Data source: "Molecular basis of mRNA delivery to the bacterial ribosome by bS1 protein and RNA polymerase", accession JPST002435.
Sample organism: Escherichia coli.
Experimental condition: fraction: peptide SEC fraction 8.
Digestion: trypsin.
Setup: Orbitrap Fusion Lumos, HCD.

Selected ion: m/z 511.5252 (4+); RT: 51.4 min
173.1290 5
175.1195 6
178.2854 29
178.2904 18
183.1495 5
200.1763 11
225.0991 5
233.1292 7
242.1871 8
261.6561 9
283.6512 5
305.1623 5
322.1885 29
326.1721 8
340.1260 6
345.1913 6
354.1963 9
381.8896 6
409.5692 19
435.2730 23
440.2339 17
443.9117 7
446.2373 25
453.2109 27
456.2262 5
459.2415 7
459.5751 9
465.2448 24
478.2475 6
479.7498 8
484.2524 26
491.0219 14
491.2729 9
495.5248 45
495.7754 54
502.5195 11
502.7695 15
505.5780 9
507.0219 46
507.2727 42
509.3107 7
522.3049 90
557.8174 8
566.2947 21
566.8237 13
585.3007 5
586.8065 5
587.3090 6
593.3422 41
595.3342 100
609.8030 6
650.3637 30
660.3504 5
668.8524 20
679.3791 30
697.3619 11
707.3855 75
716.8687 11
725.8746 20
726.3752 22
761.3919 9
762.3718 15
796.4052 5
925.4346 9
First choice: HSDIILKPLDGM[+15.9949]GGASIFR, probability 99%
Modified residues: oxidation on M12; Molecular formula: C90H147N25O27S; Calculated mass: 2042.0619 Da; Share of listed intensity explained: 78%; Bond coverage: 15 of 18; Source protein: Glutathione synthetase (gshB, P58578); Residues: 154-172; Species: Escherichia coli; Neutral mass: 2042.072 Da
Fragment annotation: 595.33 = b(11)^2+, 522.30 = y(4), 707.39 = y(7), 495.78 = p-64^4+ M+1, 507.02 = p-18^4+, 495.52 = p-64^4+, 507.27 = p-17^4+, 593.34 = y(5), 679.38 = b(6), 650.36 = y(6), 322.19 = y(2), 453.21 = b(4), 484.25 = b(14)^3+, 446.24 = b(12)^3+, 465.24 = b(13)^3+, 435.27 = y(3), 726.38 = b(14)^2+ M+1, 566.29 = b(5), 725.87 = b(14)^2+, 668.85 = b(12)^2+, 566.82 = b(10)^2+, 697.36 = b(13)^2+, 716.87 = b(14)-18^2+, 354.20 = y(7)^2+, 761.39 = b(15)^2+, 261.66 = y(4)^2+, 326.17 = int(PLD), 557.82 = b(10)-18^2+, 242.19 = int(LK), 509.31 = b(9)^2+, 175.12 = y(1), 340.13 = b(3), 345.19 = y(7)-18^2+, 609.80 = y(12)-18^2+, 456.23 = y(9)^2+, 225.10 = b(2), 283.65 = b(5)^2+, 305.16 = y(2)-17